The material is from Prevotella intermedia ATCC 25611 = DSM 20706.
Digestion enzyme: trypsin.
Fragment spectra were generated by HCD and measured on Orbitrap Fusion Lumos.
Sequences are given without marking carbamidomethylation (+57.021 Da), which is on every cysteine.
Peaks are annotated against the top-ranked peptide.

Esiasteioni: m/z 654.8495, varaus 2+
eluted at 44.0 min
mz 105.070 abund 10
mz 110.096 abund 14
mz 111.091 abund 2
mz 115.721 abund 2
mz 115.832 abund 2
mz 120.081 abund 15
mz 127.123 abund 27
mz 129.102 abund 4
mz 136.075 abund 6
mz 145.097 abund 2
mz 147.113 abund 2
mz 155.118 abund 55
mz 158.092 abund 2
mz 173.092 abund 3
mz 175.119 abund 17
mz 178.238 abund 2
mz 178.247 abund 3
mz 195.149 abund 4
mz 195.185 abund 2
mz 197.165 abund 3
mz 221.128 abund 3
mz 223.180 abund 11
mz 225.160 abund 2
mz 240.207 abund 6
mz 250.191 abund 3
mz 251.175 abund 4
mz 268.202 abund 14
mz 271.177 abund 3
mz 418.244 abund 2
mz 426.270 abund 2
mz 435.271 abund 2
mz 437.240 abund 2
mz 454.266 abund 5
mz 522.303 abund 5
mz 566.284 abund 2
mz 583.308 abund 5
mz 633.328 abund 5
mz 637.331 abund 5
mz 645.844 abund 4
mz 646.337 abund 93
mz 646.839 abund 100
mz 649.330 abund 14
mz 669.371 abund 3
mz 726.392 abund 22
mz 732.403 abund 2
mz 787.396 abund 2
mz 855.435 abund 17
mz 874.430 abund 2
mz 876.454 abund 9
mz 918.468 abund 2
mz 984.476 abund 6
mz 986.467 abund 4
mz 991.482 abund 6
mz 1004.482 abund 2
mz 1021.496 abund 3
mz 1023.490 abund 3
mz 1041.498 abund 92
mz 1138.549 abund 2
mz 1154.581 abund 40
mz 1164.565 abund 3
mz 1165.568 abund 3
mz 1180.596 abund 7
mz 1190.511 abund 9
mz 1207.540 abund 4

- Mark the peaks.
  120.081 [Imm-F], 127.123 [a1], 155.118 [b1], 158.092 [y1-NH3], 175.119 [y1], 240.207 [a2], 250.191 [b2-H2O], 251.175 [b2-NH3], 268.202 [b2], 271.177 [y2-NH3], 418.244 [y3-NH3], 426.270 [a4], 435.271 [y3], 437.240 [b4-NH3], 454.266 [b4], 522.303 [y4], 566.284 [b5-NH3], 583.308 [b5], 645.844 [precursor-H2O²⁺], 646.337 [precursor-NH3²⁺], 646.839 [precursor-NH3²⁺ M+1], 669.371 [y5], 726.392 [y6], 787.396 [b7], 855.435 [y7], 874.430 [b8], 984.476 [y8], 1021.496 [b9], 1023.490 [y9-H2O], 1041.498 [y9], 1154.581 [y10]

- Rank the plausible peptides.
  [+26.0157]-KLGEEGFSFLR 90%

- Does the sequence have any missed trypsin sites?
  1 missed: after K1.

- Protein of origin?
  BACON domain-containing protein (CTM59_04120, A0A2M8TMX7), residues 462 to 472 (shared; other genes: 12).

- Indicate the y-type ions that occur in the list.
  y1, y3, y4, y5, y6, y7, y8, y9 and y10.

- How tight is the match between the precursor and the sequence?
  The calculated value is m/z 654.8510, and the resulting error is -2.2 ppm.